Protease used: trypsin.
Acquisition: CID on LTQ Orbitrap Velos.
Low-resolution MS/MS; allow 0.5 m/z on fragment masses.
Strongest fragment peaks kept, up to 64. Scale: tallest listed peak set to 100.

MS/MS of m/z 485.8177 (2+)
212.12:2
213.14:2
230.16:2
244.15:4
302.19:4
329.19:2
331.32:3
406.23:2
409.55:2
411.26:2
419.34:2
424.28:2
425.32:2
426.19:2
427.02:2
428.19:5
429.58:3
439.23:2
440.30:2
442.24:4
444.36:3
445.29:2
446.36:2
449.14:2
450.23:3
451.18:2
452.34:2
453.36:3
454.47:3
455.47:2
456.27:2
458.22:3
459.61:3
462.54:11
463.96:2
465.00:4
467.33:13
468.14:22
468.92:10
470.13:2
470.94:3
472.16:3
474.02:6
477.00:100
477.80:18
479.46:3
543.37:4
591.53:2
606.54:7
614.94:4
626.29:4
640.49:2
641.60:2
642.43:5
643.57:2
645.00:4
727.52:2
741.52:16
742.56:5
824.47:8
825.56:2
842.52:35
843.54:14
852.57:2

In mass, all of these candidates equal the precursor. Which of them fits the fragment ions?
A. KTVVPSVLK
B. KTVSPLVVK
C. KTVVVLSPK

C

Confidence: 0.99
Peak identities:
244.15: y2
331.32: y3
444.36: y4
543.37: y5
642.43: y6
741.52: y7
842.52: y8
329.19: b3
640.49: b6
727.52: b7
411.26: b4-17
477.00: prec-18^2
643.57: y6 13C
742.56: y7 13C
843.54: y8 13C